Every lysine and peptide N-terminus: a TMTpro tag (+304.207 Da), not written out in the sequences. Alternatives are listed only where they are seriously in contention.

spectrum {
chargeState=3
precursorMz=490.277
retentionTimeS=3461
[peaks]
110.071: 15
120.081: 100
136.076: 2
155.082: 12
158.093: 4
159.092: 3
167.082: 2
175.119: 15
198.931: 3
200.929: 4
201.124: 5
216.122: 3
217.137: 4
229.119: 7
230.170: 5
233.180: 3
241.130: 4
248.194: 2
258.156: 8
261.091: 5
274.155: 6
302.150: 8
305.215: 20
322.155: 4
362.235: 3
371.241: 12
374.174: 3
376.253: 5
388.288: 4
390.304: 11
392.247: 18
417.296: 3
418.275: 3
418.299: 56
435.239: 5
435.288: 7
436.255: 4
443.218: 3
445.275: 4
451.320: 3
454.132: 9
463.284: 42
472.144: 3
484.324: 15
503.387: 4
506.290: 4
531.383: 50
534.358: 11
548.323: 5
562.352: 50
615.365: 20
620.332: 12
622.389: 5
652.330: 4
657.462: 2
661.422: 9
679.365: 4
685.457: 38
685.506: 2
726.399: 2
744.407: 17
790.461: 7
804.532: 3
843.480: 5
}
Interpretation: SAVVEMLIM[Oxidation]R (0.99)
Mods: oxidation on M9; Monoisotopic mass: 1467.8114 Da; Share of listed intensity explained: 40%; Backbone bonds with an ion: 9 of 9; Source protein: Scaffold protein ILK (ILK, Q13418); Taxon: Homo sapiens; Precursor neutral mass: 1467.809 Da; Residues whose order the peaks leave open: none
Peak labels:
ion	m/z
y1	175.119
y2	322.155
y3	435.239
y4	548.323
y5	679.365
b1	392.247
b2	463.284
b3	562.352
b4	661.422
b5	790.461
y1-17	158.093
y2-64	258.156
y3-64	371.241
y4-64	484.324
y5-64	615.365
y6-64	744.407
y7-64	843.480
b2-18	445.275
a2	435.288
a3	534.358
internal EML	374.174
whole tag	305.215

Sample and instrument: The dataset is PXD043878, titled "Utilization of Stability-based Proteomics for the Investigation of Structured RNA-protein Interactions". Organism of origin: Homo sapiens. Peptides were produced with trypsin as the protease. For these measurements the instrument was Orbitrap Exploris 480 and fragmentation was done by HCD.